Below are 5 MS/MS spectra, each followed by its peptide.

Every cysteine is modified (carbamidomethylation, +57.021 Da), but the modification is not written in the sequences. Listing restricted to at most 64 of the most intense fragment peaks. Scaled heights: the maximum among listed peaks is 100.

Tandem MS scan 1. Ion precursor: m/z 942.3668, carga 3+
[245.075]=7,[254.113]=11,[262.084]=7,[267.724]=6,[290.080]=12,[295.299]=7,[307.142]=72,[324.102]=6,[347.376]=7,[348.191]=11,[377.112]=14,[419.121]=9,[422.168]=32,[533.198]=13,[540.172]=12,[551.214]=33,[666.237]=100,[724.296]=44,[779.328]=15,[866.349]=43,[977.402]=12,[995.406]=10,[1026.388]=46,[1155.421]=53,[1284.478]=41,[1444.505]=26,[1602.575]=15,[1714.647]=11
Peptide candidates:
  LAYCTDPSSVEGTCEECSIDEDCK, probability 99%
PTMs: only the fixed ones
Protein match: Uromodulin (UMOD, P07911)
Protein positions: 284-307
Peak labels: 307.14 (y2), 422.17 (y3), 551.21 (y4), 666.24 (y5), 779.33 (y6), 866.35 (y7), 1026.39 (y8), 1155.42 (y9), 1284.48 (y10), 1444.51 (y11), 1602.58 (y13), 348.19 (b3), 724.30 (b6), 995.41 (b9), 533.20 (y4-H2O), 977.40 (b9-H2O), 245.08 (int DE), 262.08 (int CT), 290.08 (int CE), 324.10 (int YC), 377.11 (int CTD), 419.12 (int CEE), 540.17 (int YCTD)

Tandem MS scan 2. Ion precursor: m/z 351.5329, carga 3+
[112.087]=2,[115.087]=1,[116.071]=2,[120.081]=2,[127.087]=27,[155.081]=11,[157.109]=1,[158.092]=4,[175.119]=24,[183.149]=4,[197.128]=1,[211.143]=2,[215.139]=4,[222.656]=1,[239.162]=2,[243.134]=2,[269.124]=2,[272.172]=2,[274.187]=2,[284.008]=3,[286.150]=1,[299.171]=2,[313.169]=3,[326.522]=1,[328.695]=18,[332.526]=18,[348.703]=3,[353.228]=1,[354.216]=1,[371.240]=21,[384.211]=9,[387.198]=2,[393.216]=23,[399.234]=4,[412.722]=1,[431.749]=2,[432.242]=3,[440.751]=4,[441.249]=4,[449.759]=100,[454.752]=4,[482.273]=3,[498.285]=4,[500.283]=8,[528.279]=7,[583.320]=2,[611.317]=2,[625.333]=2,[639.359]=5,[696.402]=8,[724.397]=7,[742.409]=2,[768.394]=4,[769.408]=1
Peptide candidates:
  GPLEREPVR, probability 99%
PTMs: none
Protein match: Reticulon-2 (RTN2, O75298)
Protein positions: 244-252
Peak labels: 175.12 (y1), 274.19 (y2), 371.24 (y3), 500.28 (y4), 328.70 (y5 2+), 393.22 (y6 2+), 449.76 (y7 2+), 498.29 (y8 2+), 332.53 (y8 3+), 155.08 (b2), 157.11 (y1-H2O), 158.09 (y1-NH3), 353.23 (y3-H2O), 354.22 (y3-NH3), 482.27 (y4-H2O), 639.36 (y5-NH3), 768.39 (y6-NH3), 384.21 (y6-H2O 2+), 440.75 (y7-H2O 2+), 441.25 (y7-NH3 2+), 127.09 (a2), 183.15 (int PL-CO), 197.13 (int PV), 211.14 (int PL), 215.14 (int LE-CO), 243.13 (int LE), 286.15 (int ER), 399.23 (int LER), 528.28 (int LERE), 625.33 (int PLERE), 112.09 (immonium R-NH3)

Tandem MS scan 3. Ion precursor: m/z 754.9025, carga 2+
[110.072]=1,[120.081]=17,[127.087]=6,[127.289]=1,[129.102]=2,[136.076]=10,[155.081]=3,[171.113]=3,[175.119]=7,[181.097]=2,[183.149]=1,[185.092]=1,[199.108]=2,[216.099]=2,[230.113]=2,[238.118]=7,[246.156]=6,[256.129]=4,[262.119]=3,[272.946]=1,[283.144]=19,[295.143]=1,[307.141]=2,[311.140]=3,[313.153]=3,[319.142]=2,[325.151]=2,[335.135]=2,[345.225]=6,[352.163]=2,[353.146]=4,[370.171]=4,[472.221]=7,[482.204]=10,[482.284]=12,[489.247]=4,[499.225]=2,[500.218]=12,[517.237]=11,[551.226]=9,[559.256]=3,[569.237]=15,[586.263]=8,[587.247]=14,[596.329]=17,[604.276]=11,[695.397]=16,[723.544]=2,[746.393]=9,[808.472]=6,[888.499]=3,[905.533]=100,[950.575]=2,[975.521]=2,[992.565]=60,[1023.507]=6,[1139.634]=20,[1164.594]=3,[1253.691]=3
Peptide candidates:
  GPTNFSPIVNHVAR, probability 99%
PTMs: none
Protein match: Copine-2 (CPNE2, Q96FN4)
Protein positions: 409-422
Peak labels: 175.12 (y1), 246.16 (y2), 345.23 (y3), 482.28 (y4), 596.33 (y5), 695.40 (y6), 808.47 (y7), 905.53 (y8), 992.57 (y9), 1139.63 (y10), 1253.69 (y11), 155.08 (b2), 256.13 (b3), 370.17 (b4), 517.24 (b5), 604.28 (b6), 1164.59 (b11), 888.50 (y8-NH3), 238.12 (b3-H2O), 352.16 (b4-H2O), 353.15 (b4-NH3), 499.23 (b5-H2O), 500.22 (b5-NH3), 586.26 (b6-H2O), 587.25 (b6-NH3), 127.09 (a2), 489.25 (a5), 746.39 (precursor-NH3 2+), 171.11 (int VA), 181.10 (int PT-H2O), 185.09 (int SP), 199.11 (int PT), 216.10 (int TN), 262.12 (int NF), 295.14 (int PTN-H2O), 313.15 (int PTN), 110.07 (immonium H), 120.08 (immonium F)

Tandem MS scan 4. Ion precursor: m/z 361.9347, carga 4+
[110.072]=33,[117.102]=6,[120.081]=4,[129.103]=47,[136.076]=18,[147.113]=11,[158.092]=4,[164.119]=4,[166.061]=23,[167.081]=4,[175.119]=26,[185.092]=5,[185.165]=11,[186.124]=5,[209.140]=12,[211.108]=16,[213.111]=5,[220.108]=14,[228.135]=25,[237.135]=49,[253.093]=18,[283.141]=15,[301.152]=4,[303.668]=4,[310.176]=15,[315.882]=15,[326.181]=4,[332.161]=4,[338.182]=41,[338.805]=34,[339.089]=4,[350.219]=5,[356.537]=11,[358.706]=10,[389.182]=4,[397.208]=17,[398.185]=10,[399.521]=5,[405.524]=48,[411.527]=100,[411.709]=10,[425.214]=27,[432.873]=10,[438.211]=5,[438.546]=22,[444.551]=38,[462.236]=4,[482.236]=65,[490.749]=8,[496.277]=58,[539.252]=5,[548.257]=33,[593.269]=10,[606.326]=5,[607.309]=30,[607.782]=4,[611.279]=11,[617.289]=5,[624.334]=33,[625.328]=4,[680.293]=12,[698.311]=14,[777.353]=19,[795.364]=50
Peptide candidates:
  IVHDGKPSEGSYR, probability 99%
PTMs: none
Protein match: Ubiquitin carboxyl-terminal hydrolase 39 (USP39, Q53GS9)
Protein positions: 503-515
Peak labels: 175.12 (y1), 338.18 (y2), 425.21 (y3), 213.11 (y3 2+), 482.24 (y4), 611.28 (y5), 698.31 (y6), 795.36 (y7), 398.19 (y7 2+), 462.24 (y8 2+), 548.26 (y10 2+), 411.53 (y11 3+), 444.55 (y12 3+), 350.22 (b3), 158.09 (y1-NH3), 593.27 (y5-H2O), 777.35 (y7-H2O), 389.18 (y7-H2O 2+), 539.25 (y10-H2O 2+), 607.78 (y11-H2O 2+), 185.17 (a2), 167.08 (int PS-H2O), 185.09 (int PS), 186.12 (int GK), 209.14 (int VH-CO), 237.14 (int VH), 253.09 (int HD), 301.15 (int DGK), 438.21 (int HDGK), 110.07 (immonium H), 136.08 (immonium Y)

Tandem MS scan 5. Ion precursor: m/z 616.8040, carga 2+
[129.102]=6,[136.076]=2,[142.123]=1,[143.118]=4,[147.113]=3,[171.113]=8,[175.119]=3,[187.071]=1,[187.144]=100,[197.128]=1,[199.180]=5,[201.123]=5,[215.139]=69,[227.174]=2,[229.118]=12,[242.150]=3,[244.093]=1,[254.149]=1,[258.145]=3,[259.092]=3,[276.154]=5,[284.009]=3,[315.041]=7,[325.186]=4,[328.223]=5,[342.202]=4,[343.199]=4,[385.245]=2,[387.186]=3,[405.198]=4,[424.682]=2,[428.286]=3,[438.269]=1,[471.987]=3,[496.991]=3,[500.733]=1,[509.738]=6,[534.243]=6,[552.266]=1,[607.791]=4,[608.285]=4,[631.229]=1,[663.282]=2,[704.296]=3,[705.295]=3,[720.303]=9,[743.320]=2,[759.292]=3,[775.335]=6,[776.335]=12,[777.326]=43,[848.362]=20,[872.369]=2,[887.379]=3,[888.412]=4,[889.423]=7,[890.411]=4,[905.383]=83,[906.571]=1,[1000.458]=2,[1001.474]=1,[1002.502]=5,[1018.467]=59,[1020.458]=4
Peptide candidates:
  TLLGAGGEEEEK, probability 99%
PTMs: none
Peak labels: 147.11 (y1), 276.15 (y2), 405.20 (y3), 534.24 (y4), 663.28 (y5), 720.30 (y6), 777.33 (y7), 848.36 (y8), 424.68 (y8 2+), 905.38 (y9), 1018.47 (y10), 509.74 (y10 2+), 215.14 (b2), 328.22 (b3), 385.25 (b4), 129.10 (y1-H2O), 258.15 (y2-H2O), 387.19 (y3-H2O), 887.38 (y9-H2O), 1000.46 (y10-H2O), 500.73 (y10-H2O 2+), 197.13 (b2-H2O), 438.27 (b5-H2O), 187.14 (a2), 607.79 (precursor-H2O 2+), 608.29 (precursor-NH3 2+), 143.12 (int LG-CO), 171.11 (int LG), 187.07 (int GE), 199.18 (int LL-CO), 227.17 (int LL), 242.15 (int LGA), 244.09 (int GGE), 259.09 (int EE)

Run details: Source organism: Homo sapiens. The fragmentation method was HCD.